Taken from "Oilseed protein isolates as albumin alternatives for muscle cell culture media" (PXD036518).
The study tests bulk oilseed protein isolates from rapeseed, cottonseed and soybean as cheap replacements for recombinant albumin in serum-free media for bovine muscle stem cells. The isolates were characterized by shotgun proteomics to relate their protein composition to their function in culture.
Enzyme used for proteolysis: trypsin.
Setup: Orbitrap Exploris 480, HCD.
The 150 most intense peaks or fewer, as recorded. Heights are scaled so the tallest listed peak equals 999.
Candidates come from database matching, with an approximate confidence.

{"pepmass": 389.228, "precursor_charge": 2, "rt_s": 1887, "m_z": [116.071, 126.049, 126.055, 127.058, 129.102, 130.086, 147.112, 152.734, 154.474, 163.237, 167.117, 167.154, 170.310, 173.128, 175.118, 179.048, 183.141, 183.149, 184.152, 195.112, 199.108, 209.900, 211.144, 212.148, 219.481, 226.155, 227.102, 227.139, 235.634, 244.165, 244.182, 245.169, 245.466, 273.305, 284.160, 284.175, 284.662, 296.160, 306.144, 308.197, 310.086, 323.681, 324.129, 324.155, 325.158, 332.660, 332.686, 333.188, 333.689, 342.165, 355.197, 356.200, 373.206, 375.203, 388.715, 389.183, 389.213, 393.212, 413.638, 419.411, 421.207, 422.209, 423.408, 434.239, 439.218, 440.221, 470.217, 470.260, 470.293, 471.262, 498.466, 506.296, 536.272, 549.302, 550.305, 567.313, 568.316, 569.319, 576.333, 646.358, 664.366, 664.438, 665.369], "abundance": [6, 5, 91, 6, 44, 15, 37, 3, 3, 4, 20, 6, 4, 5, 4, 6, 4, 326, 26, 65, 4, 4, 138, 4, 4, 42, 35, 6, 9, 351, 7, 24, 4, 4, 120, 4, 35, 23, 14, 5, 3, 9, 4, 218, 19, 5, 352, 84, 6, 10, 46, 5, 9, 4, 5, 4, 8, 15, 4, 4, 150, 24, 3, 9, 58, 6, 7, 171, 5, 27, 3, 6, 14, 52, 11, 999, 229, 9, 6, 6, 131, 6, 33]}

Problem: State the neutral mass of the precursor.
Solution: The calculation (m/z − 1.00728) × 2 returns 776.441 Da.

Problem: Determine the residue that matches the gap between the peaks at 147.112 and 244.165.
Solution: The gap comes to 97.053. The residue that fits is proline (P), residue mass 97.053.

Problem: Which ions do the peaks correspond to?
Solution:
| m/z | ion |
|---|---|
| 147.112 | y1 +K |
| 244.165 | y2 +P |
| 373.206 | y3 +E |
| 470.260 | y4 +P |
| 235.634 | y4^2+ |
| 567.313 | y5 +P |
| 284.160 | y5^2+ |
| 664.366 | y6 +P |
| 332.686 | y6^2+ |
| 211.144 | b2 +LP |
| 308.197 | b3 +P |
| 129.102 | y1-H2O |
| 130.086 | y1-NH3 |
| 226.155 | y2-H2O |
| 227.139 | y2-NH3 |
| 355.197 | y3-H2O |
| 549.302 | y5-H2O |
| 646.358 | y6-H2O |
| 323.681 | y6-H2O^2+ |
| 183.149 | a2 |
| 167.117 | internal-PP-CO |
| 195.112 | internal-PP |
| 199.108 | internal-PE-CO |
| 227.102 | internal-PE |
| 306.144 | internal-PPE-H2O |
| 324.155 | internal-PPE |
| 421.207 | internal-PPPE |
| 184.152 | a2 isotope |
| 212.148 | b2 isotope |
| 245.169 | y2 isotope |
| 284.662 | y5^2+ isotope |
| 325.158 | internal-PPE isotope |
| 333.188 | y6^2+ isotope |
| 333.689 | y6^2+ 2nd isotope |
| 356.200 | y3-H2O isotope |
| 422.209 | internal-PPPE isotope |
| 471.262 | y4 isotope |
| 550.305 | y5-H2O isotope |
| 568.316 | y5 isotope |
| 569.319 | y5 2nd isotope |
| 665.369 | y6 isotope |

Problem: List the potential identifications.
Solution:
  LPPPEPK 99%